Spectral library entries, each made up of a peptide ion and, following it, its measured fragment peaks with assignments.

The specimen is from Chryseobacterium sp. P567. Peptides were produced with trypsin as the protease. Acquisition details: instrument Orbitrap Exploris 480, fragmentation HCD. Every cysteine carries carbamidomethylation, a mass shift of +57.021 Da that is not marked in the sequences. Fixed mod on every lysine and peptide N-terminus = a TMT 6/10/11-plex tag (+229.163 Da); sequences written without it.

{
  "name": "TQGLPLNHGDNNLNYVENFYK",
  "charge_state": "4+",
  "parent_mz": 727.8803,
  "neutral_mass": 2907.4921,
  "ions": {"110.071": [754, "imm. H"],"119.049": 424,"120.081": [3618, "imm. F"],"136.076": [9745, "imm. Y"],"202.078": 1835,"226.082": [465, "EN-18 internal"],"229.118": [378, "VE internal"],"230.170": [1810, "tag ion"],"234.124": 851,"235.144": 773,"244.093": [447, "EN internal"],"250.118": 522,"331.218": [466, "b1"],"376.276": [6367, "y1"],"459.276": [489, "b2"],"516.298": [2112, "b3"],"539.339": [9999, "y2"],"545.814": [561, "b8^2+"],"574.325": [533, "b9^2+"],"601.387": [868, "a4"],"627.654": 1062,"629.382": [4538, "b4"],"631.838": [911, "b10^2+"],"686.407": [2761, "y3"],"688.860": [2080, "b11^2+"],"695.847": 580,"695.919": 552,"723.370": 420,"731.883": 1164,"736.876": [435, "b12-18^2+"],"737.371": [1128, "b12-17^2+"],"745.881": [8803, "b12^2+"],"779.911": 417,"783.423": [822, "y4-17"],"788.424": 1654,"793.910": [652, "b13-17^2+"],"800.449": [3010, "y4"],"802.422": [4150, "b13^2+"],"811.421": 451,"836.933": 716,"839.516": [1109, "b6"],"842.419": 421,"845.446": 1071,"850.436": [467, "b14-18^2+"],"850.931": [2505, "b14-17^2+"],"856.541": 363,"859.443": [9750, "b14^2+"],"862.381": 523,"911.478": [524, "y5-18"],"912.465": [1887, "y5-17"],"918.469": 559,"918.973": 718,"926.978": 1210,"929.491": [2866, "y5"],"932.462": [1125, "b15-17^2+"],"940.462": 595,"940.975": [3178, "b15^2+"],"953.561": [1987, "b7"],"990.508": [565, "b16^2+"],"1011.529": [343, "y6-17"],"1028.566": [496, "y6"],"1055.035": [373, "b17^2+"],"1089.507": 551,"1090.631": 839}
}
Certainty: secure

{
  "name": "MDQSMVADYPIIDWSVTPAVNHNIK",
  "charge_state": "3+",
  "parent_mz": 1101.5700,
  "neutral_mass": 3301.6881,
  "ions": {"123.057": 476,"124.630": 368,"136.075": [4636, "imm. Y"],"141.175": 373,"159.091": [2624, "imm. W"],"169.097": [420, "PA internal"],"183.149": [2049, "PI-28 internal"],"202.077": 3310,"211.144": [1876, "PI internal"],"230.170": [931, "tag ion"],"252.108": [396, "NH internal"],"274.118": [413, "WS internal"],"286.140": [832, "VAD internal"],"324.227": [596, "PII internal"],"370.733": [491, "y4^2+"],"376.275": [1880, "y1"],"402.681": 485,"411.687": 499,"427.756": [482, "y5^2+"],"439.254": [3376, "PIID internal"],"461.221": 2436,"476.237": [1437, "b2"],"477.289": [347, "y6^2+"],"489.359": [1182, "y2"],"496.739": 900,"552.820": [579, "y8-17^2+"],"554.253": 546,"561.334": [2983, "y8^2+"],"602.318": 446,"603.401": [2719, "y3"],"604.298": [731, "b3"],"611.858": [1244, "y9^2+"],"633.311": [373, "PAVNHN internal"],"635.786": 871,"644.303": 336,"673.316": [350, "b4-18"],"684.313": 453,"691.326": [1538, "b4"],"740.460": [2058, "y4"],"746.390": 482,"794.373": [351, "a5"],"822.366": [3728, "b5"],"854.503": [2230, "y5"],"893.439": [351, "a6"],"921.434": [3037, "b6"],"953.571": [942, "y6"],"992.471": [1737, "b7"],"1024.612": [771, "y7"],"1104.633": [787, "y8-17"],"1106.502": 362,"1107.499": [9999, "b8"],"1121.661": [7035, "y8"],"1178.682": 451,"1205.684": [420, "y9-17"],"1222.707": [2439, "y9"],"1242.565": [774, "a9"],"1270.562": [7094, "b9"],"1321.776": [1084, "y10"],"1408.810": [1426, "y11"],"1480.698": [1111, "b11"],"1593.778": [338, "b12"],"1708.804": [954, "b13"],"1709.842": 730,"1710.896": 360}
}
Certainty: secure

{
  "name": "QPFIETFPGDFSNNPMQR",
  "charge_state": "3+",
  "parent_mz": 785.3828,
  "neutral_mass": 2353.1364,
  "ions": {"110.071": 1741,"120.080": [6113, "imm. F"],"136.075": 1647,"159.092": 863,"169.133": 1369,"173.150": 1048,"175.119": [985, "y1"],"188.159": 694,"197.128": 1724,"202.077": 7344,"213.087": 839,"230.170": [9999, "tag ion"],"269.149": 1262,"270.108": [1143, "PGD internal"],"287.681": 1204,"301.243": 1811,"326.171": 732,"329.238": 3818,"343.254": 833,"358.229": [2420, "b1"],"376.275": 4444,"442.321": 1520,"473.328": 814,"489.360": 827,"523.344": 1061,"531.271": [1505, "y4"],"571.365": 829,"601.356": 2022,"602.350": [1987, "b3"],"631.783": [717, "y11^2+"],"640.875": 681,"653.390": 803,"656.434": 1378,"658.397": 1639,"659.401": 1985,"672.375": 3429,"714.442": 3088,"715.432": [2152, "b4"],"730.437": 891,"731.437": 1178,"753.968": 1775,"757.478": 1222,"776.445": 1811,"839.469": 887,"844.470": [2446, "b5"],"846.388": [712, "y7"],"867.513": 775,"884.501": 886,"888.526": 779,"910.501": 1502,"916.515": 744,"917.518": 767,"927.510": [1376, "b6-18"],"945.518": [1397, "b6"],"993.457": [946, "y8"],"1046.563": 1072,"1099.571": 953,"1126.582": 807,"1127.586": 1356,"1165.498": [1196, "y10"],"1240.663": 1523,"1262.554": [3437, "y11"],"1411.772": 2252,"1412.773": 3325}
}
Certainty: secure

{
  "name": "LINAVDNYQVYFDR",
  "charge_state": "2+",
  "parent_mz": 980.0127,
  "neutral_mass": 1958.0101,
  "ions": {"120.081": [623, "imm. F"],"136.076": [2577, "imm. Y"],"158.092": [651, "y1-17"],"173.149": 676,"175.119": [8248, "y1"],"175.156": 413,"188.160": 448,"202.078": 4215,"230.170": [9999, "tag ion"],"273.119": [839, "y2-17"],"283.143": 425,"290.145": [519, "y2"],"292.128": [519, "YQ internal"],"315.259": [4912, "a1"],"343.254": [8746, "b1"],"406.172": [451, "NYQ internal"],"414.327": 1259,"420.188": [568, "y3-17"],"437.213": [707, "y3"],"442.323": 3686,"556.365": 2954,"566.813": 711,"583.250": [720, "y4-17"],"599.408": 975,"600.279": [893, "y4"],"627.402": 3039,"699.345": [779, "y5"],"740.487": [2168, "b5"],"827.401": [592, "y6"],"833.458": 395,"855.512": [3408, "b6"],"959.500": 416,"969.556": [1537, "b7"],"971.503": [939, "p-17^2+"],"972.000": 3228,"991.466": 608,"1088.482": 502,"1104.507": [3473, "y8"],"1105.512": 5082,"1132.621": [1171, "b8"],"1219.533": [970, "y9"],"1220.540": 1951,"1260.681": [847, "b9"],"1261.681": 1565,"1332.617": 651,"1333.630": 1559,"1359.740": [391, "b10"],"1360.751": 685,"1403.656": 599,"1404.661": 1666,"1501.675": 462,"1517.710": 1134,"1518.704": 3927,"1523.797": 462,"1616.774": [850, "y13"],"1617.773": 4228,"1628.739": 549,"1730.864": 1275,"1784.865": 482,"1785.897": 851,"1786.873": 618,"1801.902": 1068,"1802.897": 2579,"1803.896": 3244}
}
Certainty: secure

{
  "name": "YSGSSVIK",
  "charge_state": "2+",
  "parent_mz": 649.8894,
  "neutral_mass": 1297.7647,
  "ions": {"110.071": 202,"118.847": 125,"136.075": [118, "imm. Y"],"155.126": 175,"173.149": 551,"175.156": 477,"176.159": 483,"186.152": 284,"188.159": 607,"202.077": 1995,"229.167": 123,"230.170": [9990, "tag ion"],"248.181": 253,"313.243": 179,"330.269": 180,"332.236": 158,"365.238": [2083, "a1"],"375.274": 128,"376.275": [5618, "y1"],"393.233": [3713, "b1"],"400.182": 288,"452.270": [673, "a2"],"480.265": [1624, "b2"],"489.359": [3172, "y2"],"489.405": 121,"537.286": [777, "b3"],"588.427": [1164, "y3"],"596.324": [574, "a4"],"624.318": [1286, "b4"],"625.876": 117,"626.886": 206,"634.885": 786,"640.883": [2245, "p-18^2+"],"675.459": [1093, "y4"],"683.353": [487, "a5"],"693.341": [396, "b5-18"],"711.350": [3151, "b5"],"749.419": 182,"762.490": [793, "y5"],"780.406": 152,"782.423": [1370, "a6"],"792.408": [659, "b6-18"],"810.417": [4306, "b6"],"819.511": [2173, "y6"],"888.531": [281, "y7-18"],"895.505": [308, "a7"],"906.544": [4596, "y7"],"923.501": [3224, "b7"],"940.530": 118,"941.513": 1019,"984.524": 161,"1039.596": 128,"1051.595": 180,"1069.462": 153,"1069.608": 2851,"1111.629": 277,"1113.634": 193,"1122.639": 221,"1123.635": 643,"1125.649": 283,"1126.638": 408,"1140.645": 4504,"1141.645": 9999,"1144.653": 5103}
}
Certainty: secure